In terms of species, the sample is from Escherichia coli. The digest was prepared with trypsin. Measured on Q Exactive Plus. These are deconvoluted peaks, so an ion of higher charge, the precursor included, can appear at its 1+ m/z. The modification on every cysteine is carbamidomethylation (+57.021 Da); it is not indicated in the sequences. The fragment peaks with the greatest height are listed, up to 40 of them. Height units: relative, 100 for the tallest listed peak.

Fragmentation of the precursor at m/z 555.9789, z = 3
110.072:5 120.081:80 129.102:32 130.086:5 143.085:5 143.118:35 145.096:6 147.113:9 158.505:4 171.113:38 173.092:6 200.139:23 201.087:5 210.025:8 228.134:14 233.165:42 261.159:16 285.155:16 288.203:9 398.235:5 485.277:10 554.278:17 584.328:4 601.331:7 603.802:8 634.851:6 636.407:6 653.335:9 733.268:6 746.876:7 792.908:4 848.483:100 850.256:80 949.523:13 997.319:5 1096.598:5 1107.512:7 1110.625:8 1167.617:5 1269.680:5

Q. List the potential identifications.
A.
- VANLTAFTPDFKITK | firm

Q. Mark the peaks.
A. y7 at 848.483, imm(F) at 120.081, b2 at 171.113, a2 at 143.118, y1-H2O at 129.102, internal NL-CO at 200.139, b3 at 285.155, internal NL at 228.134, y8 at 949.523, y1 at 147.113, b12++ at 653.335, internal PDFKI at 601.331, internal TA-CO at 145.096, internal TA at 173.092, y11++ at 634.851, y5 at 636.407, b4 at 398.235, y1-NH3 at 130.086, y9 at 1096.598, y10++ at 584.328

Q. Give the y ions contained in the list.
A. y1, y5, y7, y8, y9, y10 and y11.

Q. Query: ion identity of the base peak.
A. m/z: 848.483 | Ion: y7 | Description: the last 7 residues (PDFKITK), charge 1+